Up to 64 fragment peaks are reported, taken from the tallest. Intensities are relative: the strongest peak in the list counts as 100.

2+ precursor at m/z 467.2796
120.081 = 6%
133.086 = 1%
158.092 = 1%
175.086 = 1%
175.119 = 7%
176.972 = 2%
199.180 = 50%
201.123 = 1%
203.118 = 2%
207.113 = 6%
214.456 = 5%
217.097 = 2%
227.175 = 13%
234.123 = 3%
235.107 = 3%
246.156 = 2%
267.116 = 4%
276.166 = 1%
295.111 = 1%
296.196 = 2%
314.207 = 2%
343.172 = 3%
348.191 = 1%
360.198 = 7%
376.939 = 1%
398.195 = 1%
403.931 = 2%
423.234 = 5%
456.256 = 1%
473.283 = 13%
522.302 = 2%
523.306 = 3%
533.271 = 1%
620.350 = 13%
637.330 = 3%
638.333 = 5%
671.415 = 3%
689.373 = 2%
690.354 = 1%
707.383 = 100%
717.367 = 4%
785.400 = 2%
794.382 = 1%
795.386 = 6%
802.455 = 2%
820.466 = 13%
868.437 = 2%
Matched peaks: y1+ +R at 175.119 | y2+ +A at 246.156 | y3+ +N at 360.198 | y4+ +I at 473.283 | y5+ +F at 620.350 | y6+ +S at 707.383 | y7+ +L at 820.466 | b2+ +LL at 227.175 | b3+ +S at 314.207 | y1-NH3+ at 158.092 | y3-NH3+ at 343.172 | y4-NH3+ at 456.256 | y6-H2O+ at 689.373 | y6-NH3+ at 690.354 | y7-H2O+ at 802.455 | b3-H2O+ at 296.196 | a2+ at 199.180 | internal LS at 201.123 | internal SF-CO at 207.113 | internal SF-H2O at 217.097 | internal SF at 235.107 | internal LSF at 348.191 | imm(F) at 120.081
Putative peptide: LLSFINAR
Reliability: very strong
Next best: none
Precursor error: +0.3 ppm
Share of listed intensity explained: 80%
Bond coverage: 7 of 7
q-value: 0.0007
Organism: Synechocystis sp.
Neutral mass: 932.545 Da
Order not fixed by the main ion series: none

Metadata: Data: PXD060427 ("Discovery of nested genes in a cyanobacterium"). Organism(s): Synechocystis sp. PCC 6803. The study combined ribosome profiling and deep proteomics to identify nested genes in the cyanobacterium Synechocystis sp. PCC 6803. FLAG-tagged proteins, including nested-gene products and their host-gene products, with sfGFP-FLAG as control, were expressed from a rhamnose-inducible plasmid and subjected to anti-FLAG co-immunoprecipitation in triplicate. Sample details: strain: PCC 6803 wild type; material: cells; genotype: wild type carrying rhamnose-inducible FLAG-tagged protein plasmid; medium: CD medium, high-density cultivation; time: 24 h after rhamnose induction; extract: anti-FLAG co-immunoprecipitation eluate. The peptides come from proteins digested with trypsin. Instrument used: Q Exactive HF. Note that fragments of known charge are reported as if singly charged.